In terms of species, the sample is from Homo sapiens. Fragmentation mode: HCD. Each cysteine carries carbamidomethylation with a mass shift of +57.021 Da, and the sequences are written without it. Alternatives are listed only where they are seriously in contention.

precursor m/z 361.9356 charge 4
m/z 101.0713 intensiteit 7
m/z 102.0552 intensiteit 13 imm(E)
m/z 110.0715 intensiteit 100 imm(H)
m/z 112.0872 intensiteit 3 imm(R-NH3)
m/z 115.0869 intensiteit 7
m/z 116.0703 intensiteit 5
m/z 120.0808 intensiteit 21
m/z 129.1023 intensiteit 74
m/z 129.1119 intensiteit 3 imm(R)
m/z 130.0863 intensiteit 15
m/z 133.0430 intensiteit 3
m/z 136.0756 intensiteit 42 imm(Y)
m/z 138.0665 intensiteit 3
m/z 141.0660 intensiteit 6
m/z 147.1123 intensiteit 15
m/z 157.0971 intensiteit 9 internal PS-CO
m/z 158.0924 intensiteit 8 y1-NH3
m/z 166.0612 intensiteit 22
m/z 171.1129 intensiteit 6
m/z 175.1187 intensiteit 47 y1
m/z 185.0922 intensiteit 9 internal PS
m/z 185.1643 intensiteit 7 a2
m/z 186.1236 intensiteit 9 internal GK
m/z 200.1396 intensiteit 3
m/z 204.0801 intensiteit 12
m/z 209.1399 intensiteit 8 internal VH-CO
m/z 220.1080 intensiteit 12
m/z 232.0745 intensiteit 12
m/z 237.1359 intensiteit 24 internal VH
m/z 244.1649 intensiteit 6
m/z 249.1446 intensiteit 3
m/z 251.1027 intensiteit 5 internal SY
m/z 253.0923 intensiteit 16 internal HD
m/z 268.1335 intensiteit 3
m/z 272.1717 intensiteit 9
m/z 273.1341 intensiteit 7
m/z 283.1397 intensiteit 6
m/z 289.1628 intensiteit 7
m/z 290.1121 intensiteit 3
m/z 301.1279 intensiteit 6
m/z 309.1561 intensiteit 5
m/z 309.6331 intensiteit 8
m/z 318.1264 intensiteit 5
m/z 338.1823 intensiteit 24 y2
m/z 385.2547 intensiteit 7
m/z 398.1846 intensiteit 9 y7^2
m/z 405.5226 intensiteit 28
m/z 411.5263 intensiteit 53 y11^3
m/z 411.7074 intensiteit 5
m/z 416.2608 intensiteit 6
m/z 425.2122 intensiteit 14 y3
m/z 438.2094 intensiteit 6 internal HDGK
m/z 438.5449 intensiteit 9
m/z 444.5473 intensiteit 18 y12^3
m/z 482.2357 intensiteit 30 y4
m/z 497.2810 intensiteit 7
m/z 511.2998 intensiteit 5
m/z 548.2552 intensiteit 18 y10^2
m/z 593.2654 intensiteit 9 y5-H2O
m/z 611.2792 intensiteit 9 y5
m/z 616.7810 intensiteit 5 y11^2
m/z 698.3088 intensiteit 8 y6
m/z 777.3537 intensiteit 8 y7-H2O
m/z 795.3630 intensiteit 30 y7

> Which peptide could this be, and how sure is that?
- IVHDGKPSEGSYR - 0.99

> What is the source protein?
Ubiquitin carboxyl-terminal hydrolase 39 (USP39, Q53GS9), residues 503 to 515.